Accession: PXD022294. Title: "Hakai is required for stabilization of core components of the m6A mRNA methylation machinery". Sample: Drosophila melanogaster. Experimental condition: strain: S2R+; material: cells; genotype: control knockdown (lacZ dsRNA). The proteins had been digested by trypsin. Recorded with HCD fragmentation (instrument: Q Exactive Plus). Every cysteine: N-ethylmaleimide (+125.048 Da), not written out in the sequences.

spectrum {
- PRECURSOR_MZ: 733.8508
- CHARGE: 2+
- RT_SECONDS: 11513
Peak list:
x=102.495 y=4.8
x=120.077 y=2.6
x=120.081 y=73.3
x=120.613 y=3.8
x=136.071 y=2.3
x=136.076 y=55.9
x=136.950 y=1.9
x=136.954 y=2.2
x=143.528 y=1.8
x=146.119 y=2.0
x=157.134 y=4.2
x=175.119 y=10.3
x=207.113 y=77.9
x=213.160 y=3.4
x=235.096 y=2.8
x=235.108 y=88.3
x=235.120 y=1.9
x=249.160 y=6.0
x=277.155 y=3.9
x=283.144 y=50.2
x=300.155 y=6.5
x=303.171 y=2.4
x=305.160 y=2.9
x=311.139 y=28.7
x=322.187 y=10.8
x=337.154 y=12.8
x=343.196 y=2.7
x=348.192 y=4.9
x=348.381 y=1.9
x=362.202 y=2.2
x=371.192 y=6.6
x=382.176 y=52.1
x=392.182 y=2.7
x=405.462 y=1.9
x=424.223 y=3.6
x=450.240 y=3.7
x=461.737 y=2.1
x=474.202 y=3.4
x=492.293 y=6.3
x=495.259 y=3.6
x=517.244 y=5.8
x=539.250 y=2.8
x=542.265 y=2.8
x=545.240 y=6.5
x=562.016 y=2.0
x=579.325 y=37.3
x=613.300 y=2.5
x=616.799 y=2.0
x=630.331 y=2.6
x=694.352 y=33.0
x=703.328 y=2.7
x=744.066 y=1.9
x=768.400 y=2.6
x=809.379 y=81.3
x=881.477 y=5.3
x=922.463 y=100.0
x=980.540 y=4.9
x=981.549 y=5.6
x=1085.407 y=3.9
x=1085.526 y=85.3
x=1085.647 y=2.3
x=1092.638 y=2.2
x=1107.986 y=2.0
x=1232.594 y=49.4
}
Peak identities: imm(F) (120.081) | imm(Y) (136.076) | y1 (175.119) | a2 (207.113) | b2 (235.108) | internal YL-CO (249.160) | internal YL (277.155) | internal YF-CO (283.144) | y2-NH3 (305.160) | internal YF (311.139) | y2 (322.187) | b3 (382.176) | internal YLD (392.182) | internal FYL (424.223) | y8++ (461.737) | internal YFY (474.202) | y4 (492.293) | a4 (517.244) | internal FYLD (539.250) | b4 (545.240) | y5 (579.325) | y10++ (616.799) | y6 (694.352) | y7 (809.379) | y8 (922.463) | y9 (1085.526) | y10 (1232.594)
Putative peptide: AYFYLDDSGIFR (almost certain)
Modified residues: none | Elemental formula: C70H95N15O20 | Explained intensity: 87% | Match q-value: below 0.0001 | Residues whose order the peaks leave open: A1-Y2, G9-I10